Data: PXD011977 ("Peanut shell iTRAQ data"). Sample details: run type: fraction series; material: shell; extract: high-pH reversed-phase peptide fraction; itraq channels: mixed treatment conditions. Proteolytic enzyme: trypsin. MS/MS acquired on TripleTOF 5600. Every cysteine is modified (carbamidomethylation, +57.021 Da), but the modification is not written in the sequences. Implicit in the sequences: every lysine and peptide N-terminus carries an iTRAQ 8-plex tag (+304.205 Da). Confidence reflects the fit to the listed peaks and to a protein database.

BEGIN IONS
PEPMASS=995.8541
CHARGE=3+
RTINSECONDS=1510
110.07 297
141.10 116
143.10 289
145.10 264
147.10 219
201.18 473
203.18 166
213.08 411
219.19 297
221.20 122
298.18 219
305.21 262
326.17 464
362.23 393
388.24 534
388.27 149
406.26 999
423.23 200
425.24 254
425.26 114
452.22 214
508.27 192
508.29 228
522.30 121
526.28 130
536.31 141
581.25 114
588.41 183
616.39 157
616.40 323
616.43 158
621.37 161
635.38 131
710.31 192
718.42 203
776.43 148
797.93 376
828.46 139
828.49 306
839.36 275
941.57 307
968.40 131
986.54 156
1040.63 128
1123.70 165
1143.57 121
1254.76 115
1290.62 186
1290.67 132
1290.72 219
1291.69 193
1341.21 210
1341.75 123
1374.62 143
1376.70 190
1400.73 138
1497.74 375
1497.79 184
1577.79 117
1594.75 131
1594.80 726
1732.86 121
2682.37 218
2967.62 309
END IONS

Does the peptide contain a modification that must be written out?
No modifications to list.

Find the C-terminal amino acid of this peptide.
Arginine, symbol R.

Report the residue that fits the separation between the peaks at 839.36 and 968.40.
Observed difference: 129.04. Matching residue: glutamate (E). Residue mass: 129.04.

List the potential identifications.
TPLPDIVTIHPPKEEEEYNR
Reliability: confident

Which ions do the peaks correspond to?
* 110.07 = Imm-H
* 326.17 = LPD internal
* 406.26 = b1
* 452.22 = y3
* 536.31 = PLPDI internal
* 588.41 = a3
* 616.40 = b3
* 635.38 = PLPDIV internal
* 710.31 = y5
* 828.49 = b5
* 839.36 = y6
* 941.57 = b6
* 968.40 = y7
* 1040.63 = b7
* 1254.76 = b9
* 1290.67 = y19(2+)
* 1497.74 = y9
* 1577.79 = y10-NH3
* 1594.80 = y10

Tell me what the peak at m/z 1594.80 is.
mz=1594.80; ion=y10; description=the last 10 residues (PPKEEEEYNR), charge 1+

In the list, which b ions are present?
b1, b3, b5, b6, b7 and b9.

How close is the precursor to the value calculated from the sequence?
A theoretical m/z of 995.8762 puts the error at -22.2 ppm.